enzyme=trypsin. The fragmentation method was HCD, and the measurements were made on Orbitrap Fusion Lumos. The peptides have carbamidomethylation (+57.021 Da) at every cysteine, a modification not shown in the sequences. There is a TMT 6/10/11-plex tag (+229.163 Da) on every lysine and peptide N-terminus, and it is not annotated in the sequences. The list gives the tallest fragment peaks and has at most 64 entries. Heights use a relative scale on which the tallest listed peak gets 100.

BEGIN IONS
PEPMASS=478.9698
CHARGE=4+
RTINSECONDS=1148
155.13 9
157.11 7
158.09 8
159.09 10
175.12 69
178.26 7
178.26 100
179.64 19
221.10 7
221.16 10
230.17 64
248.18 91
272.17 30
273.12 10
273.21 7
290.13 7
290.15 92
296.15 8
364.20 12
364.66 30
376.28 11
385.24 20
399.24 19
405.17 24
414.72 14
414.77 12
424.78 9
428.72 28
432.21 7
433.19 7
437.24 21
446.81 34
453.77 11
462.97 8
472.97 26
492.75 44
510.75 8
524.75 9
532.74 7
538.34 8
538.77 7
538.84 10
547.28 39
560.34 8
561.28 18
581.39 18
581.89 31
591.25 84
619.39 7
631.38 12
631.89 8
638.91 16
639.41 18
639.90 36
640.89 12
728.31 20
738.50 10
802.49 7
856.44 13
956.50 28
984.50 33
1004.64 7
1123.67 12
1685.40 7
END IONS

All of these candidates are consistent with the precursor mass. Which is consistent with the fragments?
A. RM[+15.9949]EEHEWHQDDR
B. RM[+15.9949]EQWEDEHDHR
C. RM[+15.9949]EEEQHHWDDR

C, namely RM[+15.9949]EEEQHHWDDR.

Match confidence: 99%
Interpreted peaks: 175.12 = y1 | 290.15 = y2 | 405.17 = y3 | 591.25 = y4 | 728.31 = y5 | 364.66 = y5^2 | 433.19 = y6^2 | 524.75 = b6^2 | 157.11 = y1-H2O | 158.09 = y1-NH3 | 273.12 = y2-NH3 | 856.44 = b5-CH4SO | 984.50 = b6-CH4SO | 462.97 = p-CH4SO^4 | 159.09 = imm. W | 230.17 = intact tag